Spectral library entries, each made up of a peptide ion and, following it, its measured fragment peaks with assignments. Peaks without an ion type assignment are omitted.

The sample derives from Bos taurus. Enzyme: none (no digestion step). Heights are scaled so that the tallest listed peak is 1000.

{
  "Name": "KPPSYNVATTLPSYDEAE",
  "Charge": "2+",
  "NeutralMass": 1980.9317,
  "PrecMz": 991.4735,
  "peakList": [[136.075, 26, "immonium Y"], [148.060, 30, "y1"], [167.081, 11, "internal PS-H2O"], [185.091, 24, "internal PS"], [201.086, 12, "y2-H2O"], [219.097, 49, "y2"], [226.154, 17, "b2"], [245.076, 35, "internal DE"], [279.096, 18, "internal YD"], [316.113, 33, "internal DEA"], [330.146, 25, "internal PSY-H2O"], [348.157, 20, "internal PSY"], [408.138, 28, "internal YDE"], [463.181, 211, "internal PSYD"], [479.175, 22, "internal YDEA"], [559.249, 12, "internal PPSYN"], [573.300, 10, "b5"], [592.223, 172, "internal PSYDE"], [626.228, 23, "y5"], [658.317, 28, "internal PPSYNV"], [663.260, 115, "internal PSYDEA"], [687.345, 13, "b6"], [758.420, 11, "a7"], [786.413, 65, "b7"], [792.301, 48, "y7-H2O"], [810.313, 512, "y7"], [857.449, 77, "b8"], [923.396, 66, "y8"], [940.485, 18, "b9-H2O"], [958.496, 73, "b9"], [1041.533, 99, "b10-H2O"], [1059.544, 165, "b10"], [1125.484, 10, "y10"], [1144.633, 86, "a11"], [1154.617, 210, "b11-H2O"], [1172.626, 1000, "b11"], [1269.683, 21, "b12"], [1338.697, 29, "b13-H2O"], [1356.711, 80, "b13"], [1501.759, 24, "b14-H2O"], [1519.774, 73, "b14"], [1634.802, 83, "b15"], [1735.845, 13, "a16"], [1745.832, 20, "b16-H2O"], [1763.845, 55, "b16"], [1816.869, 11, "b17-H2O"], [1834.884, 12, "b17"]]
}
Confidence in the match: 0.99

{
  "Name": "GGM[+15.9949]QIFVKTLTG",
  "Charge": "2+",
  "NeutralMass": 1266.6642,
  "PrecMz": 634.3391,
  "peakList": [[120.081, 326, "immonium F"], [177.087, 530, "y2"], [262.084, 227, "b3"], [390.143, 426, "b4"], [444.280, 145, "internal KTLT"], [475.231, 231, "a5"], [480.751, 103, "b9-H2O++"], [503.226, 255, "b5"], [519.312, 515, "y5"], [537.296, 118, "b10-H2O++"], [618.380, 174, "y6"], [650.293, 139, "b6"], [765.447, 1000, "y7"], [877.453, 102, "b8"], [878.529, 265, "y8"], [978.503, 433, "b9"], [1006.591, 163, "y9"], [1063.593, 201, "a10"], [1073.577, 153, "b10-H2O"], [1091.594, 291, "b10"]]
}
Confidence in the match: 0.99

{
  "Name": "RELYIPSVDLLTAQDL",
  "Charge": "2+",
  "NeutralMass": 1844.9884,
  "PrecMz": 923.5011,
  "peakList": [[101.070, 21, "immonium Q"], [132.101, 35, "y1"], [136.075, 22, "immonium Y"], [173.091, 37, "internal TA"], [197.127, 14, "internal LT-H2O"], [200.102, 71, "internal AQ"], [215.138, 22, "internal LT"], [229.117, 19, "y2-H2O"], [244.092, 61, "internal QD"], [247.127, 23, "y2"], [301.149, 43, "internal TAQ"], [315.128, 49, "internal AQD"], [357.175, 84, "y3-H2O"], [358.159, 34, "y3-NH3"], [375.185, 118, "y3"], [399.185, 111, "internal PSVD"], [399.233, 18, "b3"], [414.235, 14, "internal LTAQ"], [416.175, 71, "internal TAQD"], [429.196, 16, "y4-NH3"], [443.248, 18, "internal DLLT"], [446.223, 44, "y4"], [512.268, 51, "internal PSVDL"], [529.258, 34, "y5-H2O"], [534.300, 15, "a4"], [547.268, 59, "y5"], [562.296, 117, "b4"], [625.353, 68, "internal PSVDLL"], [647.384, 222, "a5"], [660.352, 27, "y6"], [675.379, 1000, "b5"], [772.436, 15, "b6"], [791.430, 25, "b14-H2O++"], [859.460, 36, "b7"], [930.537, 56, "a8"], [958.531, 188, "b8"], [1073.557, 760, "b9"], [1153.600, 26, "y11-H2O"], [1171.614, 262, "y11"], [1186.641, 739, "b10"], [1271.730, 127, "a11"], [1299.723, 798, "b11"], [1372.770, 25, "a12"], [1382.765, 261, "b12-H2O"], [1400.770, 487, "b12"], [1443.817, 113, "a13"], [1453.806, 117, "b13-H2O"], [1471.809, 412, "b13"], [1599.858, 47, "b14"]]
}
Confidence in the match: 0.99

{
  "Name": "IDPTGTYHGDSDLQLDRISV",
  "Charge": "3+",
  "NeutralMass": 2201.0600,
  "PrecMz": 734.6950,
  "peakList": [[110.071, 13, "immonium H"], [171.112, 15, "internal PT-CO"], [199.107, 14, "internal PT"], [201.123, 49, "a2"], [205.117, 16, "y2"], [229.117, 56, "b2"], [474.301, 20, "y4"], [589.329, 49, "y5"], [657.298, 26, "internal PTGTYH"], [702.412, 114, "y6"], [812.458, 11, "y7-H2O"], [813.448, 16, "y7-NH3"], [830.470, 74, "y7"], [943.553, 43, "y8"], [1058.582, 12, "y9"], [1116.490, 20, "a11"], [1126.480, 11, "b11-H2O"], [1144.483, 56, "b11"], [1145.613, 26, "y10"], [1317.659, 78, "y12"], [1454.717, 88, "y13"], [1617.775, 34, "y14"], [1718.825, 10, "y15"], [1757.829, 20, "y16-H2O"], [1775.850, 178, "y16"], [1858.877, 69, "y17-H2O"], [1876.896, 217, "y17"], [1955.939, 98, "y18-H2O"], [1973.948, 1000, "y18"], [1997.960, 10, "b18"], [2071.959, 16, "y19-NH3"], [2088.975, 163, "y19"]]
}
Confidence in the match: 0.99

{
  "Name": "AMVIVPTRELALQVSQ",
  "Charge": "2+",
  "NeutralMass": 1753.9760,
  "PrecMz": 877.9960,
  "peakList": [[101.071, 19, "immonium Q"], [130.049, 22, "y1-NH3"], [147.076, 105, "y1"], [175.089, 30, "a2"], [185.164, 21, "internal VI-CO"], [200.138, 17, "internal QV-CO"], [203.084, 114, "b2"], [213.159, 28, "internal VI"], [216.097, 18, "y2-H2O"], [217.081, 34, "y2-NH3"], [228.133, 24, "internal QV"], [234.107, 224, "y2"], [242.149, 29, "internal LQ"], [302.152, 264, "b3"], [312.227, 15, "internal VIV"], [313.186, 21, "internal ALQ"], [315.165, 29, "y3-H2O"], [333.175, 70, "y3"], [341.216, 15, "internal LQV"], [387.241, 55, "a4"], [412.254, 15, "internal ALQV"], [415.236, 237, "b4"], [443.223, 27, "y4-H2O"], [461.233, 62, "y4"], [486.309, 33, "a5"], [514.304, 98, "b5"], [574.318, 23, "y5"], [668.367, 11, "internal PTRELA"], [868.503, 10, "b8"], [997.542, 31, "b9"], [1082.632, 31, "a10"], [1110.629, 128, "b10"], [1144.627, 10, "y10"], [1153.674, 19, "a11"], [1181.667, 305, "b11"], [1223.667, 25, "y11-H2O"], [1224.659, 52, "y11-NH3"], [1241.680, 1000, "y11"], [1266.755, 66, "a12"], [1294.750, 461, "b12"], [1323.720, 18, "y12-NH3"], [1340.748, 229, "y12"], [1394.817, 43, "a13"], [1422.808, 430, "b13"], [1453.837, 87, "y13"], [1493.883, 100, "a14"], [1521.875, 340, "b14"], [1552.891, 21, "y14"], [1590.896, 12, "b15-H2O"], [1608.905, 90, "b15"]]
}
Confidence in the match: 0.99